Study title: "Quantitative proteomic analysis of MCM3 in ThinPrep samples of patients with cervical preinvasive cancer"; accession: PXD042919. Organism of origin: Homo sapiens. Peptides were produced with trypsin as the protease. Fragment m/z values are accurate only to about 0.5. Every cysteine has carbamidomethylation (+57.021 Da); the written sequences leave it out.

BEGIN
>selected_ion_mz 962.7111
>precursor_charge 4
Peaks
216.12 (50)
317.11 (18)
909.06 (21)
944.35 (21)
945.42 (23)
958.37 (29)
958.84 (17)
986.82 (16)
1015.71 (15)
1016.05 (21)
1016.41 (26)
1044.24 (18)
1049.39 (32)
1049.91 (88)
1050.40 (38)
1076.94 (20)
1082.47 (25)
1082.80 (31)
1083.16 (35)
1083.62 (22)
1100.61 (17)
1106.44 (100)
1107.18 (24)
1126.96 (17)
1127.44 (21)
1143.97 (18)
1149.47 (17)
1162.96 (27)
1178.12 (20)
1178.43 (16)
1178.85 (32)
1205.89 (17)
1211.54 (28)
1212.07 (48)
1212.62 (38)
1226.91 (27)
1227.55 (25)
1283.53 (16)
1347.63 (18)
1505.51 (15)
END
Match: SQTSQAVTGGHTQIQAGSHTETVE(me)QDRSQTVSHGGAR [0.10]; alternatively SQTSQAVTGGHTQIQAGSHTE(me)TVEQDRSQTVSHGGAR [0.10]; alternatively SQTSQAVTGGHTQIQAGSHTETVEQDR(me)SQTVSHGGAR [0.05]
Localization is not certain.
Fragment annotation for the first candidate: {"y18²⁺": 986.82, "y21²⁺": 1126.96, "y22²⁺": 1162.96, "y23²⁺": 1226.91, "y29³⁺": 1016.05, "y30³⁺": 1049.91, "y31³⁺": 1082.80, "y32³⁺": 1106.44, "y34³⁺": 1178.12, "y35³⁺": 1212.07, "b2": 216.12, "b3": 317.11, "b13": 1283.53, "p-H2O⁴⁺": 958.37}